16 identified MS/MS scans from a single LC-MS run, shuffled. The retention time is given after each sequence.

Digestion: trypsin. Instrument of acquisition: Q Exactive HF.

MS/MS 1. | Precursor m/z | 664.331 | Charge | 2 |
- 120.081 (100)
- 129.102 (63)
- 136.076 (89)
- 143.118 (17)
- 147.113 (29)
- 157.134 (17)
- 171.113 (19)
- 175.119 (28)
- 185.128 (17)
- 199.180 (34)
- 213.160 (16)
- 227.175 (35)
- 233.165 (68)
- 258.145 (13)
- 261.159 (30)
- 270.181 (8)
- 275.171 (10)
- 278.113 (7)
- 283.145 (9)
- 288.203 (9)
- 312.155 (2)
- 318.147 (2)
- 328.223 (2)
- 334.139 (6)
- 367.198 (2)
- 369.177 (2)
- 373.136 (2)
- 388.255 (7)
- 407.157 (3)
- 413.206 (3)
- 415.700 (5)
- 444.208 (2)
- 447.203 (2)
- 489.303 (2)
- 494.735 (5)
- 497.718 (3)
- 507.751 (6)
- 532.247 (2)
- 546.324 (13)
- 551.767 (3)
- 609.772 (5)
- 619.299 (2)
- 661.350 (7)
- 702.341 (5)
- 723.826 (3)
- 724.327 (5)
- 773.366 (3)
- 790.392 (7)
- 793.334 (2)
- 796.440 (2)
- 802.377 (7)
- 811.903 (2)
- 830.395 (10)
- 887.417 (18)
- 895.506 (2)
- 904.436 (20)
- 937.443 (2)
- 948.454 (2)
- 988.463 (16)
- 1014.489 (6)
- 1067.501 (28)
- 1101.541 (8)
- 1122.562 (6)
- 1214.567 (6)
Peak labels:
147.113 → y1
275.171 → y2
388.255 → y3
489.303 → y4
546.324 → y5
661.350 → y6
790.392 → y7
904.436 → y8
1067.501 → y9
1214.567 → y10
261.159 → b2
129.102 → y1-H2O
258.145 → y2-NH3
773.366 → y7-NH3
887.417 → y8-NH3
444.208 → y8-NH3^2
233.165 → a2
278.113 → internal YN
407.157 → internal YNE
120.081 → immonium F
136.076 → immonium Y
Best match: LFYNEDGTIQK
Confidence: 99%
RT (min): 31.4

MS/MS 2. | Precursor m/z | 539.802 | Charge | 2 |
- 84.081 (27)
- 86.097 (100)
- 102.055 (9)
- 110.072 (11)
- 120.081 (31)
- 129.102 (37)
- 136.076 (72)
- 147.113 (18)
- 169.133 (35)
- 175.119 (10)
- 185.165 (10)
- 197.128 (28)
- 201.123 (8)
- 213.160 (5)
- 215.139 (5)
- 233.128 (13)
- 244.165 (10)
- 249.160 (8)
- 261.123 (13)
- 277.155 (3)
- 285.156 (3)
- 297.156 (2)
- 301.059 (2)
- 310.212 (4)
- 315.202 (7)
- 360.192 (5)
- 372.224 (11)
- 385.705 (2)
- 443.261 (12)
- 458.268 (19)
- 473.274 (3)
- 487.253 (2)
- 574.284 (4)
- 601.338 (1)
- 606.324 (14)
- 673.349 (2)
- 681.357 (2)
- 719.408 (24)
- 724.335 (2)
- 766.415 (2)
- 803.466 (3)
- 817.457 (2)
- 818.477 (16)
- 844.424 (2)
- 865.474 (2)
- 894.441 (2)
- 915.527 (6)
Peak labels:
147.113 → y1
315.202 → y3
372.224 → y4
443.261 → y5
606.324 → y6
719.408 → y7
818.477 → y8
915.527 → y9
458.268 → y9^2
261.123 → b2
360.192 → b3
473.274 → b4
129.102 → y1-H2O
201.123 → y2-NH3
233.128 → a2
169.133 → internal PV-CO
185.165 → internal VL-CO
197.128 → internal PV
213.160 → internal VL
249.160 → internal LY-CO
277.155 → internal LY
297.156 → internal AGPA
310.212 → internal PVL
601.338 → internal PVLYAG
84.081 → immonium K-NH3
86.097 → immonium L/I
136.076 → immonium Y
Best match: YPVLYAGPAK
Confidence: 99%
RT (min): 32.3

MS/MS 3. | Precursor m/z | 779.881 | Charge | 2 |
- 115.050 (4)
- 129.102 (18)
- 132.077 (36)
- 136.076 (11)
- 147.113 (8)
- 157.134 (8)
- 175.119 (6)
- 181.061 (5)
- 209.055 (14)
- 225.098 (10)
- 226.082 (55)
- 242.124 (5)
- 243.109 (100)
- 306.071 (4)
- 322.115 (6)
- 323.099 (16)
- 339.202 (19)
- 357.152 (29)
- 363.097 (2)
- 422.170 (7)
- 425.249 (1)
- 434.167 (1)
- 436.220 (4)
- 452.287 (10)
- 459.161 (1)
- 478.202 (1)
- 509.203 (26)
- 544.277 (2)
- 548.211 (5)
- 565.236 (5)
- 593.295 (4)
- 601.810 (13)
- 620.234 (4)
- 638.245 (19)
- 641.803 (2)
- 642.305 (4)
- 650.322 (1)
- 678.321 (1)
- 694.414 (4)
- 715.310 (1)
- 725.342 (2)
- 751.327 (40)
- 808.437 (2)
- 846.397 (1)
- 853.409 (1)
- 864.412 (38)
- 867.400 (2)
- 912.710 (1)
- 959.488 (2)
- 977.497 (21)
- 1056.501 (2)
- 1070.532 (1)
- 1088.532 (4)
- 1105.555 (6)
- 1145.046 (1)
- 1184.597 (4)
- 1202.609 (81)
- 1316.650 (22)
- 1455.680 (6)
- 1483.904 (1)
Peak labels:
147.113 → y1
422.170 → y3
509.203 → y4
638.245 → y5
751.327 → y6
864.412 → y7
977.497 → y8
1105.555 → y9
1202.609 → y10
601.810 → y10^2
1316.650 → y11
243.109 → b2
357.152 → b3
808.437 → b7
129.102 → y1-H2O
620.234 → y5-H2O
846.397 → y7-H2O
959.488 → y8-H2O
1088.532 → y9-NH3
544.277 → y9-H2O^2
1184.597 → y10-H2O
593.295 → y10-NH3^2
650.322 → y11-NH3^2
225.098 → b2-H2O
226.082 → b2-NH3
565.236 → b5-NH3
678.321 → b6-NH3
339.202 → internal PQI
363.097 → internal SC(cam)D
452.287 → internal PQII
694.414 → internal PQIILE
Best match: NQNPQIILESC(cam)DK
Confidence: 99%
RT (min): 30.1

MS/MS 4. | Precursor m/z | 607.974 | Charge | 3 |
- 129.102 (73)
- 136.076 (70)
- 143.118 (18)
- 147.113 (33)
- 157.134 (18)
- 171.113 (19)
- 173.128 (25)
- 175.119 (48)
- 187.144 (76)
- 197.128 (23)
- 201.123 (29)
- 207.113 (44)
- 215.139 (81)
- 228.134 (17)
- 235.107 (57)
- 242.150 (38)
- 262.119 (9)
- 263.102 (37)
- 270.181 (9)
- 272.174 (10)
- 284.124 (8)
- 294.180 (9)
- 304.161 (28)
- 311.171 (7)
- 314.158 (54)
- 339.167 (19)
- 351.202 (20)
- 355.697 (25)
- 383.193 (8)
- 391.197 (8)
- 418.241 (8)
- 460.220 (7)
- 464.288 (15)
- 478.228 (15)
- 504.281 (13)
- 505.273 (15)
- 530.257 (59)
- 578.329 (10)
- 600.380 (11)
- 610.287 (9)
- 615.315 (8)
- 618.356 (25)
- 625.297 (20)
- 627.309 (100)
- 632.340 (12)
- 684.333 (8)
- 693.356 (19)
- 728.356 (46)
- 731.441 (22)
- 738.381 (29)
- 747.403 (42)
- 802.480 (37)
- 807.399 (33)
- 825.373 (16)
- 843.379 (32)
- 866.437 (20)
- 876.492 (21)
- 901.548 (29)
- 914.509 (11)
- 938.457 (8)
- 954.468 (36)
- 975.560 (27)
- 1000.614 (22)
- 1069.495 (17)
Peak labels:
175.119 → y1
304.161 → y2
530.257 → y4
627.309 → y5
314.158 → y5^2
728.356 → y6
843.379 → y7
235.107 → b2
478.228 → b4
625.297 → b5
738.381 → b6
866.437 → b7
610.287 → y5-NH3
825.373 → y7-H2O
938.457 → y8-H2O
460.220 → b4-H2O
207.113 → a2
391.197 → internal FKD
504.281 → internal KDFL
Best match: SFKDFLQLDTPPEER
Confidence: 99%
RT (min): 54.1

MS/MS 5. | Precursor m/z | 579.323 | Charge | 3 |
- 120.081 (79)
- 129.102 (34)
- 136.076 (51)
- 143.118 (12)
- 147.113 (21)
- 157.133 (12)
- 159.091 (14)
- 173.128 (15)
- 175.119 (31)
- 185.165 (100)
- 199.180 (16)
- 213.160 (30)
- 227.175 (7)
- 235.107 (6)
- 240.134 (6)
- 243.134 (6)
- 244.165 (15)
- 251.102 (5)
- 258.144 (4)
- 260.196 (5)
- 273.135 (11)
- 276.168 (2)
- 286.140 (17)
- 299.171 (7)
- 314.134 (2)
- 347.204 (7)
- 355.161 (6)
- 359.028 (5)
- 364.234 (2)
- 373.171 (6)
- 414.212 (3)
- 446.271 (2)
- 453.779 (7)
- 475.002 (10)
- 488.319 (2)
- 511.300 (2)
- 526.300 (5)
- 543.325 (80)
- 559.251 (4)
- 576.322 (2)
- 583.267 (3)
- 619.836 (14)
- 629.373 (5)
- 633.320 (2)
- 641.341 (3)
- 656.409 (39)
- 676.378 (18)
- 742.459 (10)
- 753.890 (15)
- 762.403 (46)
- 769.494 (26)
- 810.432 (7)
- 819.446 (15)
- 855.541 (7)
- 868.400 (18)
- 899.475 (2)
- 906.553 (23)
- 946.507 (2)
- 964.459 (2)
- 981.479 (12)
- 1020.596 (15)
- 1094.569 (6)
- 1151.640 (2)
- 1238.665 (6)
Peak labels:
175.119 → y1
276.168 → y2
347.204 → y3
446.271 → y4
543.325 → y5
656.409 → y6
769.494 → y7
906.553 → y8
453.779 → y8^2
1020.596 → y9
1151.640 → y10
576.322 → y10^2
1238.665 → y11
619.836 → y11^2
676.378 → y12^2
762.403 → y14^2
213.160 → b2
526.300 → y5-NH3
753.890 → y14-NH3^2
810.432 → y15-NH3^2
185.165 → a2
199.180 → internal II-CO
227.175 → internal II
286.140 → internal LGD
364.234 → internal HII
373.171 → internal GDLS
Best match: VLGDLSMNHIIPVATR
Confidence: 99%
RT (min): 53.9

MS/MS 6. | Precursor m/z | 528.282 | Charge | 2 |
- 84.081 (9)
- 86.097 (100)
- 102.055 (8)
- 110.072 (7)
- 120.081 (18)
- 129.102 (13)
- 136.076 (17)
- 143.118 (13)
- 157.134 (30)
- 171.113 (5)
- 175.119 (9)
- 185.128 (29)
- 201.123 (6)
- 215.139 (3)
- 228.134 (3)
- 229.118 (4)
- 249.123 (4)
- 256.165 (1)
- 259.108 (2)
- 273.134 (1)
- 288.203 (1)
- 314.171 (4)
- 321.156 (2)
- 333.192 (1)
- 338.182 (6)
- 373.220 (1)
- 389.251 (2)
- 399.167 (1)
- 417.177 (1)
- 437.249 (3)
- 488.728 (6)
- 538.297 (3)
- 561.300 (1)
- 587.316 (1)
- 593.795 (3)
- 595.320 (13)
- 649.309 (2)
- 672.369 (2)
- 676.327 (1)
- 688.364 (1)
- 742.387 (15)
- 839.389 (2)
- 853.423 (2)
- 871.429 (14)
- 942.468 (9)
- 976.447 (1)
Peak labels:
175.119 → y1
338.182 → y2
437.249 → y3
538.297 → y4
595.320 → y5
742.387 → y6
871.429 → y7
942.468 → y8
185.128 → b2
314.171 → b3
321.156 → y2-NH3
853.423 → y7-H2O
157.134 → a2
201.123 → internal TV
86.097 → immonium L/I
102.055 → immonium E
120.081 → immonium F
136.076 → immonium Y
Best match: IAEFGTVYR
Confidence: 99%
RT (min): 32.2

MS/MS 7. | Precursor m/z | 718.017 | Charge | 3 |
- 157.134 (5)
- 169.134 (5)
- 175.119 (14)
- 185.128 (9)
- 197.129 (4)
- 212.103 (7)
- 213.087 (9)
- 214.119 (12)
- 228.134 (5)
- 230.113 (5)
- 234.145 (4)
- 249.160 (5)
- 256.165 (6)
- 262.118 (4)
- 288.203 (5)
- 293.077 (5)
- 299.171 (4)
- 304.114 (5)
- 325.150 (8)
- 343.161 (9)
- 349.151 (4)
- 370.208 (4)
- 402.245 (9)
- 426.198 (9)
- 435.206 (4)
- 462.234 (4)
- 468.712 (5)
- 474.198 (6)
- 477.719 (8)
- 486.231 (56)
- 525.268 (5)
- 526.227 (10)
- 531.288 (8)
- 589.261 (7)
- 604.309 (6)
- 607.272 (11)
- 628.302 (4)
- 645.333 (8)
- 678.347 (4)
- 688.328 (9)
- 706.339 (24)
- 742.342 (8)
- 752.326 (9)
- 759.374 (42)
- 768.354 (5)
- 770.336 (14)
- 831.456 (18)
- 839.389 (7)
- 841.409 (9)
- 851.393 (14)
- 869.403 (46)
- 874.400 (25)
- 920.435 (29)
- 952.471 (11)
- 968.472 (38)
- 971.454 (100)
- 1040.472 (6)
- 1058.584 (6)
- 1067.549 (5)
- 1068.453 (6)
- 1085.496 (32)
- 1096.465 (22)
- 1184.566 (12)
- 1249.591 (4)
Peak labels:
175.119 → y1
288.203 → y2
402.245 → y3
531.288 → y4
645.333 → y5
759.374 → y6
874.400 → y7
971.454 → y8
486.231 → y8^2
1085.496 → y9
1184.566 → y10
197.129 → b2
706.339 → b7
869.403 → b8
968.472 → b9
1067.549 → b10
628.302 → y5-NH3
742.342 → y6-NH3
477.719 → y8-NH3^2
525.268 → b6-H2O
688.328 → b7-H2O
851.393 → b8-H2O
169.134 → a2
256.165 → a3
678.347 → a7
841.409 → a8
212.103 → internal NP
213.087 → internal PD
214.119 → internal VN
228.134 → internal NL
343.161 → internal PSGT
426.198 → internal VNPD
607.272 → internal PSGTTY
Best match: VPSGTTYYVVNPDNNENLR
Confidence: 99%
RT (min): 39.5

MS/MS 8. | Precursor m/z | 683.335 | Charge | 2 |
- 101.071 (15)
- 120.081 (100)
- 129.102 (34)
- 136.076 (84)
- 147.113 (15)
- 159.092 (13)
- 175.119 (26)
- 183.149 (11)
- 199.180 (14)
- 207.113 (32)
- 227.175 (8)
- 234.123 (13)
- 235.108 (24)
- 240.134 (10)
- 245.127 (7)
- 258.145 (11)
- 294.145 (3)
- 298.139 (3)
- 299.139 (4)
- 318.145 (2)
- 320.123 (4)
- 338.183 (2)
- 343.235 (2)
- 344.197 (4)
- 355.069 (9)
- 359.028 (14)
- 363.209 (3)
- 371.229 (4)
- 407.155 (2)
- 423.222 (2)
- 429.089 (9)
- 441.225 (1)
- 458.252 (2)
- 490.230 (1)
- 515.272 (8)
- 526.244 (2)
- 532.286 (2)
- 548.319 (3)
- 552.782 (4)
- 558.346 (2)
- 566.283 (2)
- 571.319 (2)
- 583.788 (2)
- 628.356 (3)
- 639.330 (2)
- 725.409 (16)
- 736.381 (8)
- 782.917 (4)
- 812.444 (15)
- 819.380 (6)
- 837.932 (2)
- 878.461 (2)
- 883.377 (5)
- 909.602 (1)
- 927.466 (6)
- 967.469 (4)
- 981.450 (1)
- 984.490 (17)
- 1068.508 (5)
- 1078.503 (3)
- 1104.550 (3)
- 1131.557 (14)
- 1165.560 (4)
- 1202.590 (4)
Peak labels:
175.119 → y1
458.252 → y3
515.272 → y4
628.356 → y5
725.409 → y6
363.209 → y6^2
812.444 → y7
927.466 → y8
984.490 → y9
1131.557 → y10
566.283 → y10^2
1202.590 → y11
235.108 → b2
441.225 → y3-NH3
967.469 → y9-NH3
207.113 → a2
320.123 → internal FGD
407.155 → internal FGDS
120.081 → immonium F
136.076 → immonium Y
159.092 → immonium W
Best match: YAFGDSPLGPWR
Confidence: 99%
RT (min): 60.3

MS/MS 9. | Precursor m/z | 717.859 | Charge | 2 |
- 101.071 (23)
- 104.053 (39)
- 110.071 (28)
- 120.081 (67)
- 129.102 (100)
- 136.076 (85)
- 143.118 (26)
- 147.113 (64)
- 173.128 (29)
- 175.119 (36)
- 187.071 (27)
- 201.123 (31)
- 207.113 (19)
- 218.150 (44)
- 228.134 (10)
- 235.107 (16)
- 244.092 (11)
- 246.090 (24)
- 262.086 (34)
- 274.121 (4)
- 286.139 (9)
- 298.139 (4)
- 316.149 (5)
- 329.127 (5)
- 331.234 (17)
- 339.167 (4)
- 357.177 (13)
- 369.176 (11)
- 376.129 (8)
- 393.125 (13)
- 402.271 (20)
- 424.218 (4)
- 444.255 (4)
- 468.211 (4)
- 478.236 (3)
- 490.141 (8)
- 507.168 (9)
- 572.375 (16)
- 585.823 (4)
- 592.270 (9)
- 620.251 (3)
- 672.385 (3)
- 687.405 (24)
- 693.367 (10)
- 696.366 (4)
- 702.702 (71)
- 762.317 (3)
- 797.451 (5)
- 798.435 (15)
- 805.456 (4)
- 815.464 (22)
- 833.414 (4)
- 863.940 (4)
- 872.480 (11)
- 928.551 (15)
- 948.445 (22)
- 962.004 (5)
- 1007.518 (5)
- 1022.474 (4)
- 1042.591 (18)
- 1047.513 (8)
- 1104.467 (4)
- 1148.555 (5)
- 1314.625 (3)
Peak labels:
147.113 → y1
218.150 → y2
331.234 → y3
402.271 → y4
572.375 → y6
687.405 → y7
815.464 → y8
928.551 → y9
1042.591 → y10
246.090 → b2
393.125 → b3
507.168 → b4
620.251 → b5
1104.467 → b10
129.102 → y1-H2O
201.123 → y2-NH3
797.451 → y8-H2O
798.435 → y8-NH3
329.127 → b3-CH4SO
490.141 → b4-NH3
286.139 → internal DGI
357.177 → internal LQD
376.129 → internal NM(ox)N
101.071 → immonium Q
104.053 → immonium M
Best match: MNM(ox)NLQDGIALAK
Confidence: 85%
Also possible: M(ox)NMNLQDGIALAK (15%)
RT (min): 35.5

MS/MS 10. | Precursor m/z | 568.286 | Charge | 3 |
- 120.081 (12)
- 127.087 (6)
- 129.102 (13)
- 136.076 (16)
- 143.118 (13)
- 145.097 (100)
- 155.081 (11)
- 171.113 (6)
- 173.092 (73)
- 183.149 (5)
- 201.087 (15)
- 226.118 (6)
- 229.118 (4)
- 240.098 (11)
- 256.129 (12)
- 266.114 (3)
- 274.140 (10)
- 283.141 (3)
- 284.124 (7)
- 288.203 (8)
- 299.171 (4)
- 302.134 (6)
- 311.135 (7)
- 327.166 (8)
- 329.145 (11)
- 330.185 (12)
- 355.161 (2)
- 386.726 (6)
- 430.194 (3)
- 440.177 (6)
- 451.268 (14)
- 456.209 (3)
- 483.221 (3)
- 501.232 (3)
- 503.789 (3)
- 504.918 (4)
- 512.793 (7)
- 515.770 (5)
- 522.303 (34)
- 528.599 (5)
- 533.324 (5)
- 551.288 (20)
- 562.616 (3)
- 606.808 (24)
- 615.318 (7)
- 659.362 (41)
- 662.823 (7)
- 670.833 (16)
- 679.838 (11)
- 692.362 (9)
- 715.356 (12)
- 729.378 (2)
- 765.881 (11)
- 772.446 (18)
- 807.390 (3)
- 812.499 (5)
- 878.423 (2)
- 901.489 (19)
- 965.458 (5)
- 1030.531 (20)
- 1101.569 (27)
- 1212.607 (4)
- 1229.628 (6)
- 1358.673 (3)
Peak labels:
288.203 → y2
451.268 → y3
522.303 → y4
659.362 → y5
330.185 → y5^2
772.446 → y6
386.726 → y6^2
901.489 → y7
1030.531 → y8
515.770 → y8^2
1101.569 → y9
551.288 → y9^2
1229.628 → y10
615.318 → y10^2
1358.673 → y11
679.838 → y11^2
715.356 → y12^2
765.881 → y13^2
173.092 → b2
274.140 → b3
1212.607 → y10-NH3
606.808 → y10-NH3^2
670.833 → y11-H2O^2
155.081 → b2-H2O
256.129 → b3-H2O
327.166 → b4-H2O
456.209 → b5-H2O
145.097 → a2
201.087 → internal AE
284.124 → internal TAE-H2O
302.134 → internal TAE
311.135 → internal AEQ-H2O
329.145 → internal AEQ
430.194 → internal TAEQ
136.076 → immonium Y
Best match: TATAEQAEEIHAYIR
Confidence: 99%
RT (min): 29.5

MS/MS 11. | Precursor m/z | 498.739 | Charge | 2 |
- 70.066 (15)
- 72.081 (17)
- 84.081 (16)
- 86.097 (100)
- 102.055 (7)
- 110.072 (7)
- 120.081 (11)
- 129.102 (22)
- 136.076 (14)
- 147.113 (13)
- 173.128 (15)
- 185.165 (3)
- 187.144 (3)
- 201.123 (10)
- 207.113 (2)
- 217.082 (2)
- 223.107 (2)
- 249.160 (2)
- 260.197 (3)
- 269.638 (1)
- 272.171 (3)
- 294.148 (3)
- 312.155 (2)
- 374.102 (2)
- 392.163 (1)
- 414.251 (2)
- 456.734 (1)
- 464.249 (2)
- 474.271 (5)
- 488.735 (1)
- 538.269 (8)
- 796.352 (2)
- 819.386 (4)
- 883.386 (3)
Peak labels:
147.113 → y1
294.148 → y2
538.269 → y4
269.638 → y4^2
796.352 → y6
883.386 → y7
201.123 → b2
129.102 → y1-H2O
474.271 → y4-CH4SO
819.386 → y7-CH4SO
312.155 → b3-H2O
173.128 → a2
217.082 → internal SE
392.163 → internal PFM(ox)
70.066 → immonium P
84.081 → immonium K-NH3
86.097 → immonium L/I
102.055 → immonium E
120.081 → immonium F
Best match: ISEEPFM(ox)K
Confidence: 98%
RT (min): 21.1

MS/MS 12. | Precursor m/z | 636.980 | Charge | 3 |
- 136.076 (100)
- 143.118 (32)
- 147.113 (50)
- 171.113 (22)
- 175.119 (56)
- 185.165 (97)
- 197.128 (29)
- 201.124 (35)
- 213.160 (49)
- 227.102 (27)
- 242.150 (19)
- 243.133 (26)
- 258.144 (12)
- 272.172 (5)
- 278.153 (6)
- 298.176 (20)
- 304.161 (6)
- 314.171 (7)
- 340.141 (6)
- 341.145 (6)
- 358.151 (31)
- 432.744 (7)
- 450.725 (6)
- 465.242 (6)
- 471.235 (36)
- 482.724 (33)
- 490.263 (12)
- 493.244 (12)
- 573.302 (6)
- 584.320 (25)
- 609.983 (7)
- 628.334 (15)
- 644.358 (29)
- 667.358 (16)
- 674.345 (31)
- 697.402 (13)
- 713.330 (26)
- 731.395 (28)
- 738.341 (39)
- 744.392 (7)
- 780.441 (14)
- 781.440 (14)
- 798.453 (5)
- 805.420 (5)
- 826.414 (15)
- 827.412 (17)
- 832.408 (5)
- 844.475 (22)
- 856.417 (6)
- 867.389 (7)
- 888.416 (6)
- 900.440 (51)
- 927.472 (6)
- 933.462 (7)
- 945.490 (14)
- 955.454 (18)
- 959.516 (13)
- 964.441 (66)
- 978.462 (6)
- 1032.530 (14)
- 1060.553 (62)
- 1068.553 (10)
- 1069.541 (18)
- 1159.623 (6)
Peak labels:
175.119 → y1
304.161 → y2
490.263 → y4
738.341 → y6
867.389 → y7
964.441 → y8
482.724 → y8^2
358.151 → b3
471.235 → b4
584.320 → b5
697.402 → b6
798.453 → b7
945.490 → b8
573.302 → y5-CH4SO
674.345 → y6-CH4SO
900.440 → y8-CH4SO
450.725 → y8-CH4SO^2
340.141 → b3-H2O
780.441 → b7-H2O
927.472 → b8-H2O
136.076 → immonium Y
781.440 → b7-H2O 13C
Best match: GYHLILTM(ox)PETM(ox)SVER
Confidence: 99%
RT (min): 35.0

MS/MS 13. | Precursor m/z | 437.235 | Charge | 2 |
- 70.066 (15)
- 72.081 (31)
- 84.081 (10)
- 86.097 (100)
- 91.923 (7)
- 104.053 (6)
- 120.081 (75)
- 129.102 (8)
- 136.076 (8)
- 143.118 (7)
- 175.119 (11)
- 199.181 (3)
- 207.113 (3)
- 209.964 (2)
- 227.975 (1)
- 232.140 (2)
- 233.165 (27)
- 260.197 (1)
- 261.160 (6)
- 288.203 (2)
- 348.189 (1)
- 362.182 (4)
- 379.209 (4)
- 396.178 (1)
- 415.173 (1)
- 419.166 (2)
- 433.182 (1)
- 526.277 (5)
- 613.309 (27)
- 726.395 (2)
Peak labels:
175.119 → y1
232.140 → y2
379.209 → y3
526.277 → y4
613.309 → y5
726.395 → y6
261.160 → b2
348.189 → b3
362.182 → y3-NH3
233.165 → a2
86.097 → immonium L/I
120.081 → immonium F
Best match: FLSFFGR
Confidence: 99%
RT (min): 58.7

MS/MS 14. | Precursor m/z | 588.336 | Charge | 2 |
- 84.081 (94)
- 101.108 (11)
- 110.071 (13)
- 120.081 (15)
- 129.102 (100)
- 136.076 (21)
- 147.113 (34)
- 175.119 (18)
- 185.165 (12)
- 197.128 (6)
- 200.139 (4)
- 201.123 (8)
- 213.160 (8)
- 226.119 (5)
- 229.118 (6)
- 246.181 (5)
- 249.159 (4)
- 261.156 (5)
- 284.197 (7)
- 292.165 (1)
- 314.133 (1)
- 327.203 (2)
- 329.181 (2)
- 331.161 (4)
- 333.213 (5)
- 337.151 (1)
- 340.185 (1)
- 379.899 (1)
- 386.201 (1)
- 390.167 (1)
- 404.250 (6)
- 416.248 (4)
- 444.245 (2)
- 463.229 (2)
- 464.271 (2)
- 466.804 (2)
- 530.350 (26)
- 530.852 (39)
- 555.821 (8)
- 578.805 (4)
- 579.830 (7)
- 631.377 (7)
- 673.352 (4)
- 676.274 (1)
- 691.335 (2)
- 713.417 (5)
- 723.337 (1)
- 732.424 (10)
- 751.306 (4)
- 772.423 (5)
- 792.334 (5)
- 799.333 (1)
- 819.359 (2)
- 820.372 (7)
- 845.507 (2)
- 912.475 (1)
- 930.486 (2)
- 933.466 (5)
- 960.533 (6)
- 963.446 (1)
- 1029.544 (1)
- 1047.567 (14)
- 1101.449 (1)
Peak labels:
147.113 → y1
246.181 → y2
333.213 → y3
404.250 → y4
631.377 → y7
732.424 → y8
845.507 → y9
960.533 → y10
1047.567 → y11
331.161 → b3
444.245 → b4
673.352 → b7
772.423 → b8
930.486 → b10
129.102 → y1-H2O
314.133 → b3-NH3
912.475 → b10-H2O
101.108 → a1
416.248 → a4
329.181 → internal TGAV
84.081 → immonium K-NH3
Best match: KSDLTGAVASVK
Confidence: 99%
RT (min): 19.0

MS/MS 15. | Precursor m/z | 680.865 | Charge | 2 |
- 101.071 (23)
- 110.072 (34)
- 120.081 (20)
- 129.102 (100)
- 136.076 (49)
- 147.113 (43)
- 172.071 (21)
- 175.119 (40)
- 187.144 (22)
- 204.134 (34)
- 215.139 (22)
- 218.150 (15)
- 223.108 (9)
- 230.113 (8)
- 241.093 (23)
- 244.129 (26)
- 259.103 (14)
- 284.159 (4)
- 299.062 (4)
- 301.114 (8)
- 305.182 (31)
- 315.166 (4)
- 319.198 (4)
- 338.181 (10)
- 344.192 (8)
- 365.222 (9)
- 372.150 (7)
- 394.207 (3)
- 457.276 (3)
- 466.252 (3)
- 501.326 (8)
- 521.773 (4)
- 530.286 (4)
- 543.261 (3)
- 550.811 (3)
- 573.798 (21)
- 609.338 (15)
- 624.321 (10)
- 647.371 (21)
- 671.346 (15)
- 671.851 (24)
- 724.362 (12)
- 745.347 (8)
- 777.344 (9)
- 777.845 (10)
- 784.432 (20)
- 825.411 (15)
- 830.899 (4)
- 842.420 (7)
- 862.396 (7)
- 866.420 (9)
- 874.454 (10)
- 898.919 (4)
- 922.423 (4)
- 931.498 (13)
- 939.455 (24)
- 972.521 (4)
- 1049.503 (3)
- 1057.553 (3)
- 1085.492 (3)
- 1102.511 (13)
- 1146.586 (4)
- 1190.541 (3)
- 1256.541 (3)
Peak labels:
147.113 → y1
204.134 → y2
305.182 → y3
647.371 → y7
784.432 → y8
931.498 → y9
466.252 → y9^2
530.286 → y10^2
1146.586 → y11
573.798 → y11^2
624.321 → y12^2
215.139 → b2
842.420 → b8
129.102 → y1-H2O
521.773 → y10-NH3^2
284.159 → b3-H2O
187.144 → a2
230.113 → internal GAT
101.071 → immonium Q
110.072 → immonium H
120.081 → immonium F
Best match: LTSQFHGATLTGK
Confidence: 99%
RT (min): 20.9

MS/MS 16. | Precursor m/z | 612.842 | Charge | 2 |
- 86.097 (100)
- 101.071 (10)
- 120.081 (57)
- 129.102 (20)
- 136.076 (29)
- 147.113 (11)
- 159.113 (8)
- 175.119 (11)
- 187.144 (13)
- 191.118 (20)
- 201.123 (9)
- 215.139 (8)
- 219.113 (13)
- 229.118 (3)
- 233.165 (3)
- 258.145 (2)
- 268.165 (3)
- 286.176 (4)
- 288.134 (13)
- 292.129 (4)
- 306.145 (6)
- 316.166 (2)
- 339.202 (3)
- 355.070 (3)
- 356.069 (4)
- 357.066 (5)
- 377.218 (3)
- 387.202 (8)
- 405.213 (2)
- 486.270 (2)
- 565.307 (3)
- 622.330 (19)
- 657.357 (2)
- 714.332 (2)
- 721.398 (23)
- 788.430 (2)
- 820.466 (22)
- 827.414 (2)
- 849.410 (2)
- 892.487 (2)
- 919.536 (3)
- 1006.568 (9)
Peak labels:
175.119 → y1
565.307 → y5
622.330 → y6
721.398 → y7
820.466 → y8
919.536 → y9
1006.568 → y10
219.113 → b2
306.145 → b3
405.213 → b4
288.134 → b3-H2O
387.202 → b4-H2O
486.270 → b5-H2O
191.118 → a2
377.218 → a4
268.165 → internal SVV-H2O
286.176 → internal SVV
292.129 → internal GSF
120.081 → immonium F
Best match: AFSVVVGSFGVR
Confidence: 99%
RT (min): 55.2